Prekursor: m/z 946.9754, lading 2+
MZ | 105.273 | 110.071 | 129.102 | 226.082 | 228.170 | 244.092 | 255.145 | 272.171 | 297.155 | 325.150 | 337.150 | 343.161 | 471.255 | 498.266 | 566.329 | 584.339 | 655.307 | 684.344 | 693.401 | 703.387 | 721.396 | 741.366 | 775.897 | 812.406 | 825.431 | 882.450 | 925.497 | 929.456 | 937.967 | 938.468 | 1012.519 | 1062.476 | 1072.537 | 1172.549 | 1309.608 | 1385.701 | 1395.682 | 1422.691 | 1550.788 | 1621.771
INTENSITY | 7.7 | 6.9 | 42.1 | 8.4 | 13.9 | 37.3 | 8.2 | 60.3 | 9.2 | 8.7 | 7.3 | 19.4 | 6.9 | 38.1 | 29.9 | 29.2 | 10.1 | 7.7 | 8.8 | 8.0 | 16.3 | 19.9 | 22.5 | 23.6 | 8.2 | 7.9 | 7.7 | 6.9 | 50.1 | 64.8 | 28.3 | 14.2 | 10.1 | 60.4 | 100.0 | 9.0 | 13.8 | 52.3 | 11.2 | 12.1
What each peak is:
y2 +PR 272.171
y4 +PE 498.266
y5 +W 684.344
y6 +G 741.366
y7 +A 812.406
y9 +SI 1012.519
y10 +C[Carbamidomethyl] 1172.549
y11 +H 1309.608
y11^2 655.307
y12 +L 1422.691
y13 +K 1550.788
y13^2 775.897
y14^2 +V 825.431
y15^2 +N 882.450
b2 +EN 244.092
b3 +V 343.161
b4 +K 471.255
b5 +L 584.339
b6 +H 721.396
b12 1395.682
b14 +PE 1621.771
y2-NH3 255.145
b2-H2O 226.082
b3-H2O 325.150
b5-H2O 566.329
b6-H2O 703.387
a6 693.401
precursor-H2O^2 937.967
precursor-NH3^2 938.468
internal VK 228.170
imm. H 110.071
Sequence: ENVKLHC[Carbamidomethyl]SIAGWPEPR
Reliability: 99%
Mods: carbamidomethylation on C7; Share of listed intensity explained: 87%; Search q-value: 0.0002; Taxon: Homo sapiens; Observed mass: 1891.936 Da

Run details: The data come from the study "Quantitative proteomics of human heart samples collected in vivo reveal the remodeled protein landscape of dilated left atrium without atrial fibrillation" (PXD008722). Sample from Homo sapiens. Recorded for this sample: material: right atrium biopsy; clinical group: mitral valve regurgitation; fraction: 8. The protease here was trypsin. MS instrument: Q Exactive | fragmentation: HCD.